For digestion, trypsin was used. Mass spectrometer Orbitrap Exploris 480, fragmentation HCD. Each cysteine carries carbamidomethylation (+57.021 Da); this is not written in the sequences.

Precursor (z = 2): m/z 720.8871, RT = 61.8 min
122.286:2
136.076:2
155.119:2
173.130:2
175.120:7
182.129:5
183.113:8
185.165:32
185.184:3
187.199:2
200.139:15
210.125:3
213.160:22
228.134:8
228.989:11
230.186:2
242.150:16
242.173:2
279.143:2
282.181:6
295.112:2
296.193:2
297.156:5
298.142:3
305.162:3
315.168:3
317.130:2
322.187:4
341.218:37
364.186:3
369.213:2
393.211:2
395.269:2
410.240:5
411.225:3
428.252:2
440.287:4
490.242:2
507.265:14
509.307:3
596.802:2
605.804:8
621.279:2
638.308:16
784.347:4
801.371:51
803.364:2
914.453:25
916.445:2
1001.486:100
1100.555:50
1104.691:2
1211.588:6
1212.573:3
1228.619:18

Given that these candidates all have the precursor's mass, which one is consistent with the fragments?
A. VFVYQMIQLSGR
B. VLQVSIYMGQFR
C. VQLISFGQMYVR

Answer: B
Matches among the b and y ions: 1 for A, 12 for B and 4 for C.

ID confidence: 99%
Annotation: y1 = 175.120; y2 = 322.187; y4 = 507.265; y5 = 638.308; y6 = 801.371; y7 = 914.453; y8 = 1001.486; y9 = 1100.555; y10 = 1228.619; b2 = 213.160; b3 = 341.218; b4 = 440.287; y2-NH3 = 305.162; y4-NH3 = 490.242; y5-NH3 = 621.279; y6-NH3 = 784.347; y10-NH3 = 1211.588; y10-H2O^2+ = 605.804; b5-H2O = 509.307; a2 = 185.165; int(QV-CO) = 200.139; int(QV) = 228.134; int(LQ) = 242.150; int(YM) = 295.112; int(QVS-H2O) = 297.156; int(QVS) = 315.168; int(MGQ) = 317.130; int(SIY) = 364.186; int(LQVS) = 428.252; immonium Y = 136.076